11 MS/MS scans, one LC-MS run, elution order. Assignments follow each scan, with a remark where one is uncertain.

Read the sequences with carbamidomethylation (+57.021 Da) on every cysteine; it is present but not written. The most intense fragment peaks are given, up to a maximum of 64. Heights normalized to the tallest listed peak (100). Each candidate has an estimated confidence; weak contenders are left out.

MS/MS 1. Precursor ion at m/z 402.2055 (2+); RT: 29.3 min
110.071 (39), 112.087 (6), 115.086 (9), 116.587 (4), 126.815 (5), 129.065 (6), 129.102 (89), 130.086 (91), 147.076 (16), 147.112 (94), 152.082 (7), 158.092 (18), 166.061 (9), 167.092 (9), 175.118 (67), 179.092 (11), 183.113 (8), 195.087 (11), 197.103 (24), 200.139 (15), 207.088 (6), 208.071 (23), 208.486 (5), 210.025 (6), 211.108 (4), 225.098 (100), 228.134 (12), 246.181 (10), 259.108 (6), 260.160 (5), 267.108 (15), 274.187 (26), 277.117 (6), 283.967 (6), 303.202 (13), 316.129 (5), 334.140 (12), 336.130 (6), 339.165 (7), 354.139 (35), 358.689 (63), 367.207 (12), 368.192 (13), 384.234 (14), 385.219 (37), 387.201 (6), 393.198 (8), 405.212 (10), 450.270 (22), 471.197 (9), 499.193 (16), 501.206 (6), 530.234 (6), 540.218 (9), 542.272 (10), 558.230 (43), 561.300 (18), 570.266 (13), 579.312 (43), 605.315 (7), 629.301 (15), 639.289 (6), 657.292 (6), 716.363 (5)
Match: SHEFGVK
Certainty: 99%
Formula: C36H54N10O11; Mass error: -1.1 ppm
Explained peaks: 147.112 is y1 | 246.181 is y2 | 303.202 is y3 | 450.270 is y4 | 579.312 is y5 | 358.689 is y6²⁺ | 225.098 is b2 | 354.139 is b3 | 501.206 is b4 | 558.230 is b5 | 657.292 is b6 | 129.102 is y1-H2O | 130.086 is y1-NH3 | 561.300 is y5-H2O | 207.088 is b2-H2O | 336.130 is b3-H2O | 540.218 is b5-H2O | 639.289 is b6-H2O | 197.103 is a2 | 530.234 is a5 | 629.301 is a6 | 393.198 is precursor-H2O²⁺ | 259.108 is int. EF-H2O | 267.108 is int. HE | 277.117 is int. EF | 316.129 is int. EFG-H2O | 334.140 is int. EFG | 471.197 is int. HEFG | 110.071 is Imm-H

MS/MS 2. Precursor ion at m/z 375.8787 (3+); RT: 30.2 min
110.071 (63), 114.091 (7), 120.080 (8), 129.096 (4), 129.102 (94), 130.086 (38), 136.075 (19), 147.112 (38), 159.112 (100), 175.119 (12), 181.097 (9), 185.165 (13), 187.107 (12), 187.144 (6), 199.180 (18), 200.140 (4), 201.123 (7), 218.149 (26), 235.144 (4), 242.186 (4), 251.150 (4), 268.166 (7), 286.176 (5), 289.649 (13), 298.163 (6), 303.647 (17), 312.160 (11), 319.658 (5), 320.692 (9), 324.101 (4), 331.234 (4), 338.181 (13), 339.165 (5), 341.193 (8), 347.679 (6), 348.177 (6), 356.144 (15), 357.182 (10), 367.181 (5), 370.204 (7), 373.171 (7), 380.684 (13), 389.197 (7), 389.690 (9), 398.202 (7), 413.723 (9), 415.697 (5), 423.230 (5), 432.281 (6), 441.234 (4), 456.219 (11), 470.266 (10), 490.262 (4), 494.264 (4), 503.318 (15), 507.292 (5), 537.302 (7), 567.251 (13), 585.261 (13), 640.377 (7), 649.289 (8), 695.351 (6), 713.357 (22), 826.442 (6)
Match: KEDLHATIAK
Certainty: 99%
Formula: C49H84N14O16; Mass error: -4.2 ppm
Explained peaks: 147.112 is y1 | 218.149 is y2 | 331.234 is y3 | 432.281 is y4 | 503.318 is y5 | 640.377 is y6 | 320.692 is y6²⁺ | 373.171 is b3 | 312.160 is b5²⁺ | 347.679 is b6²⁺ | 398.202 is b7²⁺ | 490.262 is b9²⁺ | 129.102 is y1-H2O | 130.086 is y1-NH3 | 200.140 is y2-H2O | 201.123 is y2-NH3 | 356.144 is b3-NH3 | 303.647 is b5-NH3²⁺ | 339.165 is b6-NH3²⁺ | 389.197 is b7-H2O²⁺ | 389.690 is b7-NH3²⁺ | 370.204 is precursor-NH3³⁺ | 268.166 is int. ATI-H2O | 286.176 is int. ATI | 110.071 is Imm-H
Looks chimeric with: SVLLKEDGHK (3+, m/z 375.88): 187.107 is b2 | 341.193 is y3 | 456.219 is y4 | 585.261 is y5 | 713.357 is y6 | 826.442 is y7

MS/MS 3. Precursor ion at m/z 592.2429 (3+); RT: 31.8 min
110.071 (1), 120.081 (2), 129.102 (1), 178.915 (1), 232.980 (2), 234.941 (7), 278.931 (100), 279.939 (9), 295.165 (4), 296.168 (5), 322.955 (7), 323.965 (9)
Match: [Acetyl]-SDEEHHFESSDAGASK
Certainty: 60%
Runners-up: another sequence or form, probability 40%
Explained peaks: 129.102 is y1-H2O | 110.071 is Imm-H | 120.081 is Imm-F

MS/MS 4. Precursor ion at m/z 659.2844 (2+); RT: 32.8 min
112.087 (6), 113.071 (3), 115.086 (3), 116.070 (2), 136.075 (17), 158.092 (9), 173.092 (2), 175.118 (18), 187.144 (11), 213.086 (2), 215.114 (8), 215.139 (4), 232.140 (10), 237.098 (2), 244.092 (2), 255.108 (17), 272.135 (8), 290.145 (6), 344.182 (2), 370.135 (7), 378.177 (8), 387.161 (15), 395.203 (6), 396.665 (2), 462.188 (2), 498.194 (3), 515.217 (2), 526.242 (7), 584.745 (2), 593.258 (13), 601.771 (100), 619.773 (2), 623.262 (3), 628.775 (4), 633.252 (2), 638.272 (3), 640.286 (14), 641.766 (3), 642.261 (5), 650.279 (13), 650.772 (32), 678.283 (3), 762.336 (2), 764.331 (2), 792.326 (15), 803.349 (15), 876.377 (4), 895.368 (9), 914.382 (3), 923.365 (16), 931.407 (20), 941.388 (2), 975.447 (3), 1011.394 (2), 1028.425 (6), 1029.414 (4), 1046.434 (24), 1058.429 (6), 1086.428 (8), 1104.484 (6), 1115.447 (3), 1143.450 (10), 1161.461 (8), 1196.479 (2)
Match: DRDQYNMYGR
Certainty: 99%
Formula: C54H80N18O19S; Mass error: -1.9 ppm
Explained peaks: 175.118 is y1 | 232.140 is y2 | 395.203 is y3 | 526.242 is y4 | 640.286 is y5 | 803.349 is y6 | 931.407 is y7 | 1046.434 is y8 | 601.771 is y9²⁺ | 272.135 is b2 | 387.161 is b3 | 515.217 is b4 | 678.283 is b5 | 792.326 is b6 | 396.665 is b6²⁺ | 923.365 is b7 | 462.188 is b7²⁺ | 1086.428 is b8 | 1143.450 is b9 | 158.092 is y1-NH3 | 215.114 is y2-NH3 | 378.177 is y3-NH3 | 623.262 is y5-NH3 | 914.382 is y7-NH3 | 1028.425 is y8-H2O | 1029.414 is y8-NH3 | 593.258 is y9-NH3²⁺ | 255.108 is b2-NH3 | 370.135 is b3-NH3 | 498.194 is b4-NH3 | 764.331 is a6 | 895.368 is a7 | 1058.429 is a8 | 650.279 is precursor-H2O²⁺ | 650.772 is precursor-NH3²⁺ | 244.092 is int. DQ | 112.087 is Imm-R-NH3 | 136.075 is Imm-Y
Looks chimeric with: TIEVNNTDAEGR (2+, m/z 659.81): 215.139 is b2 | 344.182 is b3 | 762.336 is y7 | 876.377 is y8 | 975.447 is y9 | 1104.484 is y10

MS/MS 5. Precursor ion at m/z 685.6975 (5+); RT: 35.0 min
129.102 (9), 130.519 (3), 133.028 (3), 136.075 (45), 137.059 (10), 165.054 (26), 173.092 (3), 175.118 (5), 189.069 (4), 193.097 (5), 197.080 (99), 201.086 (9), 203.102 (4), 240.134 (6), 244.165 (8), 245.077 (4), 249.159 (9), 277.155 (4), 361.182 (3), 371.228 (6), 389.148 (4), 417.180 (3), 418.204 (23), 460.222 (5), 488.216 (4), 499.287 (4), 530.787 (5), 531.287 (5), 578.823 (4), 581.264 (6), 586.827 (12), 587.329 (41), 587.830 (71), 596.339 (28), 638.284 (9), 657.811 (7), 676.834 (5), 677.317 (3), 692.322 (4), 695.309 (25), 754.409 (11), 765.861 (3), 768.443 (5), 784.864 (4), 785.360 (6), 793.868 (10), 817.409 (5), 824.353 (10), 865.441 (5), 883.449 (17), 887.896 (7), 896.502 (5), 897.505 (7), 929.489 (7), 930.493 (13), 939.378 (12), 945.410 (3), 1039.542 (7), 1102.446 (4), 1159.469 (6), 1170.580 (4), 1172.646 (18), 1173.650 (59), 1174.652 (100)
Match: EKLPGHHDQSGQSQGMGMGTTTGYDEGGYGGER
Certainty: 90%
Formula: C139H210N44O54S2; Mass error: +0.9 ppm
Explained peaks: 175.118 is y1 | 361.182 is y3 | 418.204 is y4 | 581.264 is y5 | 638.284 is y6 | 695.309 is y7 | 824.353 is y8 | 939.378 is y9 | 1102.446 is y10 | 1159.469 is y11 | 371.228 is b3 | 657.811 is b12²⁺ | 793.868 is b15²⁺ | 887.896 is b17²⁺ | 240.134 is b2-H2O | 692.322 is b13-H2O²⁺ | 784.864 is b15-H2O²⁺ | 785.360 is b15-NH3²⁺ | 136.075 is Imm-Y

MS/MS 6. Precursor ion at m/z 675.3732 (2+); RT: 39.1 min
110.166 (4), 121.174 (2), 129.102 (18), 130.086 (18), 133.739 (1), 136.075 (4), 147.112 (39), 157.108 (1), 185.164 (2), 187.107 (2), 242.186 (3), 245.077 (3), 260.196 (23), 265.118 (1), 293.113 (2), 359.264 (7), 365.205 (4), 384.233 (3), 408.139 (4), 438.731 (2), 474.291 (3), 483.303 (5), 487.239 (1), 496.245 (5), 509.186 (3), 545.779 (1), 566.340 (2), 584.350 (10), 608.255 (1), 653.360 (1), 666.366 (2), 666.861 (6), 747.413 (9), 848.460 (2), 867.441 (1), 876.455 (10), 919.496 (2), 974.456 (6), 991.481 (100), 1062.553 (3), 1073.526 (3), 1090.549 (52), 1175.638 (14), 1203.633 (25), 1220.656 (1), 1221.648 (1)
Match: RVQVTYEDVIK
Certainty: 99%
Formula: C60H100N16O19; Mass error: -2.4 ppm
Explained peaks: 147.112 is y1 | 260.196 is y2 | 359.264 is y3 | 474.291 is y4 | 867.441 is y7 | 384.233 is b3 | 483.303 is b4 | 584.350 is b5 | 747.413 is b6 | 876.455 is b7 | 438.731 is b7²⁺ | 991.481 is b8 | 496.245 is b8²⁺ | 1090.549 is b9 | 545.779 is b9²⁺ | 1203.633 is b10 | 129.102 is y1-H2O | 130.086 is y1-NH3 | 242.186 is y2-H2O | 566.340 is b5-H2O | 365.205 is b6-H2O²⁺ | 974.456 is b8-NH3 | 487.239 is b8-H2O²⁺ | 1073.526 is b9-NH3 | 848.460 is a7 | 1062.553 is a9 | 1175.638 is a10 | 666.366 is precursor-H2O²⁺ | 666.861 is precursor-NH3²⁺ | 245.077 is int. ED | 265.118 is int. TY | 293.113 is int. YE | 408.139 is int. YED | 509.186 is int. TYED | 136.075 is Imm-Y

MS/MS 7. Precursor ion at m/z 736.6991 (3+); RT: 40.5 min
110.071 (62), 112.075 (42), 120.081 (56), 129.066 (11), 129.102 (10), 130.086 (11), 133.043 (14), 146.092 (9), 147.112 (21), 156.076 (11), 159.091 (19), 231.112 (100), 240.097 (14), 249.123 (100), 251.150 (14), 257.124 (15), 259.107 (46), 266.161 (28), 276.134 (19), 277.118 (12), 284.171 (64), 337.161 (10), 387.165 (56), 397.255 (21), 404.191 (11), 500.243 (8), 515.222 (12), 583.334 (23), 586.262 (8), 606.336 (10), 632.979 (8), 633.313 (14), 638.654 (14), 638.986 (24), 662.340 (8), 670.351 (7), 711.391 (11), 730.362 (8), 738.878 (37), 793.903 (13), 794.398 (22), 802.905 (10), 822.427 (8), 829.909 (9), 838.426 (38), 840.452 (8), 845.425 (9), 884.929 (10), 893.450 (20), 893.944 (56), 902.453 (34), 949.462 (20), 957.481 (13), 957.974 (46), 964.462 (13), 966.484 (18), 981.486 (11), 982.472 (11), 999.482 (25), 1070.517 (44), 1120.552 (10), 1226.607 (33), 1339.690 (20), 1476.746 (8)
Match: EFQQAQHLRACQQWLHK
Certainty: 99%
Formula: C97H146N32O26S; Mass error: -2.4 ppm
Explained peaks: 147.112 is y1 | 284.171 is y2 | 397.255 is y3 | 583.334 is y4 | 711.391 is y5 | 999.482 is y7 | 500.243 is y7²⁺ | 1070.517 is y8 | 1226.607 is y9 | 1339.690 is y10 | 670.351 is y10²⁺ | 1476.746 is y11 | 738.878 is y11²⁺ | 802.905 is y12²⁺ | 838.426 is y13²⁺ | 902.453 is y14²⁺ | 966.484 is y15²⁺ | 277.118 is b2 | 982.472 is b8 | 129.102 is y1-H2O | 130.086 is y1-NH3 | 266.161 is y2-H2O | 822.427 is y6-NH3 | 730.362 is y11-NH3²⁺ | 794.398 is y12-NH3²⁺ | 829.909 is y13-NH3²⁺ | 893.944 is y14-NH3²⁺ | 957.974 is y15-NH3²⁺ | 259.107 is b2-H2O | 387.165 is b3-H2O | 515.222 is b4-H2O | 586.262 is b5-H2O | 964.462 is b8-H2O | 1120.552 is b9-H2O | 249.123 is a2 | 251.150 is int. HL | 257.124 is int. QQ | 276.134 is int. FQ | 337.161 is int. AQH | 404.191 is int. FQQ | 110.071 is Imm-H | 120.081 is Imm-F | 133.043 is Imm-C(cam) | 159.091 is Imm-W

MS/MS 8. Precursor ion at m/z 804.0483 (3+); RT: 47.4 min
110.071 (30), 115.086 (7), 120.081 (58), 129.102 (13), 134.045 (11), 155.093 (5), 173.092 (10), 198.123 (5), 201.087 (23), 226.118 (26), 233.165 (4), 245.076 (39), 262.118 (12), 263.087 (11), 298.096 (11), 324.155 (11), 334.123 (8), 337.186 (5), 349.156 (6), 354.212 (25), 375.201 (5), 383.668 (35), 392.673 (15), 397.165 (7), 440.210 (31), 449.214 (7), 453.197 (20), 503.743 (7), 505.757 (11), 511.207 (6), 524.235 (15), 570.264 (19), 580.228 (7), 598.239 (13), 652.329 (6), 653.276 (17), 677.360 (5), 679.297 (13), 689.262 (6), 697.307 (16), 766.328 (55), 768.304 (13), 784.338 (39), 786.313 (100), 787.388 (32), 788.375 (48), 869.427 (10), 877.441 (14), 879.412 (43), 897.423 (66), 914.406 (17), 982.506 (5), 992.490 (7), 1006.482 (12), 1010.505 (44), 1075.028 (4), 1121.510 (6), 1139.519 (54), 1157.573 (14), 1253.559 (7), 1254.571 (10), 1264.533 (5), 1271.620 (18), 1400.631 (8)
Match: HCVNSVSIIFNPQKPPEEAED
Certainty: 99%
Formula: C104H160N28O36S; Mass error: -1.7 ppm
Explained peaks: 134.045 is y1 | 263.087 is y2 | 334.123 is y3 | 689.262 is y6 | 786.313 is y7 | 914.406 is y8 | 1139.519 is y10 | 570.264 is y10²⁺ | 1253.559 is y11 | 1400.631 is y12 | 298.096 is b2 | 397.165 is b3 | 511.207 is b4 | 598.239 is b5 | 697.307 is b6 | 349.156 is b6²⁺ | 784.338 is b7 | 392.673 is b7²⁺ | 897.423 is b8 | 449.214 is b8²⁺ | 1010.505 is b9 | 505.757 is b9²⁺ | 1157.573 is b10 | 1271.620 is b11 | 245.076 is y2-H2O | 768.304 is y7-H2O | 1121.510 is y10-H2O | 580.228 is b5-H2O | 679.297 is b6-H2O | 766.328 is b7-H2O | 383.668 is b7-H2O²⁺ | 879.412 is b8-H2O | 440.210 is b8-H2O²⁺ | 992.490 is b9-H2O | 869.427 is a8 | 982.506 is a9 | 173.092 is int. EA-CO | 198.123 is int. PQ-CO | 201.087 is int. EA | 226.118 is int. PQ | 262.118 is int. FN | 324.155 is int. PPE | 354.212 is int. PQK | 375.201 is int. IFN | 453.197 is int. PPEE | 524.235 is int. PPEEA | 653.276 is int. PPEEAE | 677.360 is int. PQKPPE | 110.071 is Imm-H | 120.081 is Imm-F | 1254.571 is y11+i

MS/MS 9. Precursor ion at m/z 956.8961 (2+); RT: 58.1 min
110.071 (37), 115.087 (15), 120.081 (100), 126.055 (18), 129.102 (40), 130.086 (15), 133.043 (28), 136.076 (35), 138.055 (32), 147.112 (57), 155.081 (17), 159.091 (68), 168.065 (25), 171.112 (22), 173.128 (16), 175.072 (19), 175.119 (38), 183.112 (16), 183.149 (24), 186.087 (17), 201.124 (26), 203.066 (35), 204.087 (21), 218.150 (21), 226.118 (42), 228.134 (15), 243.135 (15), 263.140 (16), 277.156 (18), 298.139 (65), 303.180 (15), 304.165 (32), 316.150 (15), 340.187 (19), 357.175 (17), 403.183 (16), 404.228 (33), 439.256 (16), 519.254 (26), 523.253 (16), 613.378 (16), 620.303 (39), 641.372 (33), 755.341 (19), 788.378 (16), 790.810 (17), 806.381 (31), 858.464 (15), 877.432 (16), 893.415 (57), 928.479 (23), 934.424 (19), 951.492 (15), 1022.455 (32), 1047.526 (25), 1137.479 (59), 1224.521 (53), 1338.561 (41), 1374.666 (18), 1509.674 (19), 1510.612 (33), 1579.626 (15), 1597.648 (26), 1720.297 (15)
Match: DSLSGDNSDESWTDWAK
Certainty: 99%
Formula: C80H113N21O34; Mass error: +0.9 ppm
Explained peaks: 147.112 is y1 | 218.150 is y2 | 404.228 is y3 | 519.254 is y4 | 620.303 is y5 | 806.381 is y6 | 893.415 is y7 | 1022.455 is y8 | 1137.479 is y9 | 1224.521 is y10 | 1338.561 is y11 | 1510.612 is y13 | 1597.648 is y14 | 203.066 is b2 | 316.150 is b3 | 403.183 is b4 | 129.102 is y1-H2O | 130.086 is y1-NH3 | 201.124 is y2-NH3 | 788.378 is y6-H2O | 1579.626 is y14-H2O | 790.810 is y14-NH3²⁺ | 298.139 is b3-H2O | 175.072 is a2 | 159.091 is Imm-W

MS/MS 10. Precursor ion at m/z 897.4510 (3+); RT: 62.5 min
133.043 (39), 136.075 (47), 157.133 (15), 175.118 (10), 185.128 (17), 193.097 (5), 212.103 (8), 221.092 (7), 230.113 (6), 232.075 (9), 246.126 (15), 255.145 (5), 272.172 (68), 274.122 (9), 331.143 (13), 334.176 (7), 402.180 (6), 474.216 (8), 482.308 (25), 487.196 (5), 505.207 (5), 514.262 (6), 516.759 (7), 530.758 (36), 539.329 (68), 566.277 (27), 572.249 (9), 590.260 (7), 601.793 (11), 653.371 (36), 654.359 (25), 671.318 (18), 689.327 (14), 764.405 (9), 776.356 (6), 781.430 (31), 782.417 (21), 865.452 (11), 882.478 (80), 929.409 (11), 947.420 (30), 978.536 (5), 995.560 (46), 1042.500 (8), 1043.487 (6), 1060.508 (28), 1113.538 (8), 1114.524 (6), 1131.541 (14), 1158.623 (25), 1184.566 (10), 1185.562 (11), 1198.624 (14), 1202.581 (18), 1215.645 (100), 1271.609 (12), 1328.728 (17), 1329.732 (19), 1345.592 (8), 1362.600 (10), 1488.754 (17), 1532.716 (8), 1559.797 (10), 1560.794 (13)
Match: ALSCGTVSGNLAACIGYLTQNGPLPR
Certainty: 99%
Formula: C114H188N34O37S2; Mass error: -0.2 ppm
Explained peaks: 175.118 is y1 | 272.172 is y2 | 482.308 is y4 | 539.329 is y5 | 653.371 is y6 | 781.430 is y7 | 882.478 is y8 | 995.560 is y9 | 1158.623 is y10 | 1215.645 is y11 | 1328.728 is y12 | 1488.754 is y13 | 1559.797 is y14 | 185.128 is b2 | 590.260 is b6 | 689.327 is b7 | 776.356 is b8 | 947.420 is b10 | 1060.508 is b11 | 1131.541 is b12 | 1202.581 is b13 | 1362.600 is b14 | 1532.716 is b16 | 255.145 is y2-NH3 | 764.405 is y7-NH3 | 865.452 is y8-NH3 | 978.536 is y9-NH3 | 1198.624 is y11-NH3 | 572.249 is b6-H2O | 671.318 is b7-H2O | 929.409 is b10-H2O | 1042.500 is b11-H2O | 1043.487 is b11-NH3 | 1113.538 is b12-H2O | 1114.524 is b12-NH3 | 1184.566 is b13-H2O | 1185.562 is b13-NH3 | 1345.592 is b14-NH3 | 157.133 is a2 | 193.097 is int. GY-CO | 212.103 is int. TQ-H2O | 221.092 is int. GY | 230.113 is int. TQ | 232.075 is int. AC | 246.126 is int. CI-CO | 274.122 is int. CI | 331.143 is int. CIG | 334.176 is int. IGY | 402.180 is int. ACIG | 133.043 is Imm-C(cam) | 136.075 is Imm-Y | 1329.732 is y12+i | 1560.794 is y14+i

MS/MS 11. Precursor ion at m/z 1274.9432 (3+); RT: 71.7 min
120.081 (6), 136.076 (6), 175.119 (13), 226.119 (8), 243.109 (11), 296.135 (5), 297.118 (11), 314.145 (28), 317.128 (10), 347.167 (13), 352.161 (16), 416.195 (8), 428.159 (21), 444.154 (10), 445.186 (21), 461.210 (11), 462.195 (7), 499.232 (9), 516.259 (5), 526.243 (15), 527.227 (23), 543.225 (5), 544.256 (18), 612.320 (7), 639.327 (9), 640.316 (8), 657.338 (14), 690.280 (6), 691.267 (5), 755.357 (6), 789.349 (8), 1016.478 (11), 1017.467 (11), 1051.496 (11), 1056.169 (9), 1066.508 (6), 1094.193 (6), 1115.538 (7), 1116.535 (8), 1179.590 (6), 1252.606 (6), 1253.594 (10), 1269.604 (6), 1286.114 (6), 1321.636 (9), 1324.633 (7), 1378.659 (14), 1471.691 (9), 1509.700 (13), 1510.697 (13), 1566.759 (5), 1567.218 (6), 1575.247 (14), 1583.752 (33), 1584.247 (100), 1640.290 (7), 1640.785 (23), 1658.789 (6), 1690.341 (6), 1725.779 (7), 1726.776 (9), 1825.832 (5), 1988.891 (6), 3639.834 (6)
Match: QNAMVLPQWNANANAVLYVTDGEAHVQVVNDNGDR
Certainty: 90%
Formula: C163H252N50O55S; Mass error: -2.7 ppm
Explained peaks: 175.119 is y1 | 347.167 is y3 | 461.210 is y4 | 690.280 is y6 | 789.349 is y7 | 1016.478 is y9 | 1115.538 is y10 | 1252.606 is y11 | 1509.700 is y14 | 755.357 is y14²⁺ | 1725.779 is y16 | 1583.752 is y29²⁺ | 1640.290 is y30²⁺ | 243.109 is b2 | 314.145 is b3 | 445.186 is b4 | 544.256 is b5 | 657.338 is b6 | 1575.247 is y29-NH3²⁺ | 296.135 is b3-H2O | 297.118 is b3-NH3 | 428.159 is b4-NH3 | 526.243 is b5-H2O | 527.227 is b5-NH3 | 639.327 is b6-H2O | 640.316 is b6-NH3 | 1051.496 is b9-NH3 | 516.259 is a5 | 226.119 is int. PQ | 317.128 is int. NAM | 416.195 is int. NAMV | 136.076 is Imm-Y | 1116.535 is y10+i | 1510.697 is y14+i | 1584.247 is y29²⁺+i | 1640.785 is y30²⁺+i | 1726.776 is y16+i

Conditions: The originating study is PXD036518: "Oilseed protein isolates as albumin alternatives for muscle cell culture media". Conditions of this sample: organism: Brassica napus; material: rapeseed protein isolate; extract: alkaline extraction, acid precipitation, soluble at pH 7.2, ultrafiltration 3 kDa. Protease used: trypsin. Acquisition: HCD on Orbitrap Exploris 480.